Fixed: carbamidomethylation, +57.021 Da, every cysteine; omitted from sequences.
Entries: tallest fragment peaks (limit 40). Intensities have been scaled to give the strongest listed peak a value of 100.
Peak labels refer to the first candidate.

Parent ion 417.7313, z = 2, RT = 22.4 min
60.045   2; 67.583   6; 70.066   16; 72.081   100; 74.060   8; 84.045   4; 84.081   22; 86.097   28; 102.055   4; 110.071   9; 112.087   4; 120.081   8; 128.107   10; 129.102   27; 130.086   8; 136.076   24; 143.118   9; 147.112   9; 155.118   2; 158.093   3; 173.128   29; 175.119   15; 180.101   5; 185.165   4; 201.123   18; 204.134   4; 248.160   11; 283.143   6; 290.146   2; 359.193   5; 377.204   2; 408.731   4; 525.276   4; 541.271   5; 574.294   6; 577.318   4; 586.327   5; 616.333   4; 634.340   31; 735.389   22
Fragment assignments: imm S at 60.045, imm V at 72.081, imm T at 74.060, imm E-H2O at 84.045, imm K-NH3 at 84.081, imm L/I at 86.097, imm E at 102.055, y1-H2O at 129.102, y1-NH3 at 130.086, y1 at 147.112, a2 at 173.128, b2 at 201.123, y2 at 248.160, y3-H2O at 359.193, y3 at 377.204, y5 at 577.318, y6-H2O at 616.333, y6 at 634.340, y7 at 735.389
Candidate: VTGSLETK 99%
PTMs: none; Elemental formula: C35H63N9O14; Calculated monoisotopic mass: 833.4494 Da; Intensity explained: 69%; Bonds covered: 6 of 7; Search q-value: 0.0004; Source protein: Non-selective voltage-gated ion channel VDAC1 (VDAC1, P21796); Protein positions: 54-61; Precursor neutral mass: 833.448 Da; Order not shown by the fragments: S4-L5

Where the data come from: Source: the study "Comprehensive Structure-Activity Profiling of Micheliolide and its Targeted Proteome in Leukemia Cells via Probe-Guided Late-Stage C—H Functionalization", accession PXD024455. Species: Homo sapiens. Conditions of this sample: strain: M9-ENL1; material: cell lysate; extract: neutravidin pull-down with biotinylated micheliolide probe. The digestion used trypsin. Acquired on Q Exactive Plus with HCD.